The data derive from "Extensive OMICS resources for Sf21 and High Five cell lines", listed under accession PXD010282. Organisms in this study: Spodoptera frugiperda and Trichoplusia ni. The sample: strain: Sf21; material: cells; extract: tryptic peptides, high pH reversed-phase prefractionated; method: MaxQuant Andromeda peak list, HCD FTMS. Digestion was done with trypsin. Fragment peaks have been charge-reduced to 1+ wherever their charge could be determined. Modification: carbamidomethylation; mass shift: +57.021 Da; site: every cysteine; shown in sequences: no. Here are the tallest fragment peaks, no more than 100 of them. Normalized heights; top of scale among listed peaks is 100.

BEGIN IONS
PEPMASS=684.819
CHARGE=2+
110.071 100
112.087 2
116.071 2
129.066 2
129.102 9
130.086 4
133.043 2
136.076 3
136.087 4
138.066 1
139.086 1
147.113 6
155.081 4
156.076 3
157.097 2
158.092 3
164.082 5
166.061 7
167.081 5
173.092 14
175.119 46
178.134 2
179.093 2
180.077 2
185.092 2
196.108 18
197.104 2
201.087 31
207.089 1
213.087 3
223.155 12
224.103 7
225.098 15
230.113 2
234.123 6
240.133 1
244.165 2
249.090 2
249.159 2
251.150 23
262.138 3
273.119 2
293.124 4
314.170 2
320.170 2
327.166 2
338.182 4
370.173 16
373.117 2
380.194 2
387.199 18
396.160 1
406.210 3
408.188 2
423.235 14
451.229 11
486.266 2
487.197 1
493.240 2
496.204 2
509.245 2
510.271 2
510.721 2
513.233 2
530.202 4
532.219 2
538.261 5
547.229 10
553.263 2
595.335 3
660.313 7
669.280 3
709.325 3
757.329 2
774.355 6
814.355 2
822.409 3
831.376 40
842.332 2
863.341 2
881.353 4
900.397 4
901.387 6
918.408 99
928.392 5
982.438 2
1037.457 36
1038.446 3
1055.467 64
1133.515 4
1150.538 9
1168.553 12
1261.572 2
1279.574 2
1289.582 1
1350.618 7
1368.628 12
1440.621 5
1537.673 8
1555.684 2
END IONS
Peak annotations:
m/z 110.071: immonium H
m/z 918.408: y8
m/z 1055.467: y9
m/z 175.119: y1
m/z 831.376: y7
m/z 1037.457: y9-H2O
m/z 201.087: b2
m/z 251.150: internal-LH
m/z 387.199: y3
m/z 370.173: y3-NH3
m/z 225.098: internal-HS
m/z 423.235: a4
m/z 173.092: a2
m/z 223.155: internal-LH-CO
m/z 1368.628: p
m/z 1168.553: y10
m/z 451.229: b4
m/z 547.229: y4
m/z 1150.538: y10-H2O
m/z 660.313: y5
m/z 774.355: y6
m/z 901.387: y8-NH3
m/z 538.261: b5
m/z 900.397: y8-H2O
m/z 530.202: y4-NH3
m/z 338.182: internal-LHS
m/z 213.087: internal-PD
m/z 709.325: b7
m/z 822.409: b8
m/z 1038.446: y9-NH3
m/z 158.092: y1-NH3
m/z 133.043: immonium C(cam)
m/z 112.087: immonium R-NH3
m/z 982.438: b9
m/z 185.092: internal-PD-CO
m/z 757.329: y6-NH3
m/z 814.355: y7-NH3
m/z 273.119: y2-NH3
m/z 197.104: internal-HS-CO
m/z 380.194: internal-ELH
m/z 320.170: internal-LHS-H2O
m/z 1279.574: y11-H2O
m/z 373.117: internal-CPD
m/z 314.170: b3
m/z 396.160: internal-HSGN
m/z 207.089: internal-HS-H2O
Suggested sequence: AELHSGNLCPDR (99%)
Modified residues: only the fixed ones
Theoretical neutral mass: 1367.6252 Da
Matched intensity: 78%
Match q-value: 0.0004
Neutral mass: 1367.623 Da
Order taken from the database: A1-E2, P10-D11